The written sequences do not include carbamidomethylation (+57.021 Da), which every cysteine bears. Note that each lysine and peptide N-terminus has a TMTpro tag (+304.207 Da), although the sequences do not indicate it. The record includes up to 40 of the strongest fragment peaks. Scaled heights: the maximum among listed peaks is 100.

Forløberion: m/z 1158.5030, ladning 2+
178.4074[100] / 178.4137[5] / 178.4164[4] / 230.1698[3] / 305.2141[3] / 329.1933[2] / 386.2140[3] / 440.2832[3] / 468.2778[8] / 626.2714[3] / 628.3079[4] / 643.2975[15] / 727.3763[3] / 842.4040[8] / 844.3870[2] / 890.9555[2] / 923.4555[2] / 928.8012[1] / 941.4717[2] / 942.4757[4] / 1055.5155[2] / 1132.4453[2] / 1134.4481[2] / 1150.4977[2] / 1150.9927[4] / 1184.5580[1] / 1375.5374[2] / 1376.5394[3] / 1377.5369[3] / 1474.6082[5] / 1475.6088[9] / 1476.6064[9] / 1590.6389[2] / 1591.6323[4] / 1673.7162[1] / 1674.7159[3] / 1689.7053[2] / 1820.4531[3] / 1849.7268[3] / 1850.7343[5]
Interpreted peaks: 329.1933 [y3 +PGR]; 386.2140 [y4 +G]; 643.2975 [y6 +PC]; 1132.4453 [y10]; 1375.5374 [y12 +NE]; 1474.6082 [y13 +V]; 468.2778 [b1 +Y]; 628.3079 [b2 +C]; 727.3763 [b3 +V]; 842.4040 [b4 +D]; 941.4717 [b5 +V]; 1055.5155 [b6 +N]; 1184.5580 [b7 +E]; 1673.7162 [b11]; 626.2714 [y6-NH3]; 923.4555 [b5-H2O]; 440.2832 [a1]; 305.2141 [cleaved tag]
Leading candidate: YCVDVNECEAEPCGPGR
Est. probability: 0.99
Mods: only the fixed ones
Molecular formula: C88[13C]7H147N25[15N]2O34S3
Bonds covered: 10 of 16
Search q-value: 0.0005
Source protein: Latent-transforming growth factor beta-binding protein 3 (LTBP3, Q9NS15)
Position in protein: 613-629
Observed mass: 2314.991 Da
Order not fixed by the main ion series: C8-E11, P12-C13, P15-R17

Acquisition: Source species: Homo sapiens. Conditions of this sample: strain: HCT116; material: cell lysate; extract: soluble fraction after 48-58 °C heat gradient; multiplexed treatments: water control, O-acetyl-ADP-ribose, ADP-ribose, nicotinamide, NAD, AMP (1 mM each). The enzyme used for digestion was trypsin. Instrument used: Orbitrap Fusion Lumos. Fragmentation used: HCD.